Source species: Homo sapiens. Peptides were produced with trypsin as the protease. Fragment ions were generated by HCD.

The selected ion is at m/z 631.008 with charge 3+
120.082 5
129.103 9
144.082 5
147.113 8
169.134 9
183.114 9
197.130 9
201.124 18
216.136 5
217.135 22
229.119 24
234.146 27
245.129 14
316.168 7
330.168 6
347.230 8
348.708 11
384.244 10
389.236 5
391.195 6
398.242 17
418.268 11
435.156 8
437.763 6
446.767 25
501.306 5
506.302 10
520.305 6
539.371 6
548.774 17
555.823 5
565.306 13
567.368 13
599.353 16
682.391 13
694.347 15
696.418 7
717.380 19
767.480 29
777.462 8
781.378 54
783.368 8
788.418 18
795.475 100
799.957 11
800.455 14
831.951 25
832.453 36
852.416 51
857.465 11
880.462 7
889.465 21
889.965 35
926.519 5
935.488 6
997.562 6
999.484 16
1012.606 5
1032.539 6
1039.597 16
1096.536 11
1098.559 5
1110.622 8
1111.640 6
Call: IDTLRPVPFASEM[Oxidation]AISK
Chance of being right: 99%
Runners-up: -
PTMs: oxidation on M13
Theoretical neutral mass: 1889.9921 Da
Bonds covered: 15 of 16
Protein's organism: Homo sapiens
Precursor neutral mass: 1890.002 Da
Order taken from the database: L4-R5
Assignments:
b7: 795.475
y7: 781.378
y8: 852.416
y15^2 iso1: 832.453
y16^2 iso1: 889.965
a7: 767.480
y2: 234.146
y15^2: 831.951
b8^2: 446.767
b2: 229.119
int PF-28: 217.135
y16^2: 889.465
y7-64: 717.380
a2: 201.124
y8-64: 788.418
b7^2: 398.242
y10^2: 548.774
b5: 599.353
y9: 999.484
b9: 1039.597
y6: 694.347
int PF: 245.129
y15-64^2 iso1: 800.455
y5: 565.306
b6^2: 348.708
y10: 1096.536
y4: 418.268
y16-64^2: 857.465
y15-64^2: 799.957
y1-18: 129.103
int PV: 197.130
int PV-28: 169.134
y1: 147.113
b7-18: 777.462
int ASEM[Oxidation]: 435.156
y3: 347.230
int PFA: 316.168
y16-18^2: 880.462
y9-64: 935.488
y7^2: 391.195
b9^2: 520.305
b3: 330.168
y10-64: 1032.539
b8-18^2: 437.763
y5-64: 501.306
y2-18: 216.136
b10^2: 555.823
immonium F: 120.082
b7-18^2: 389.236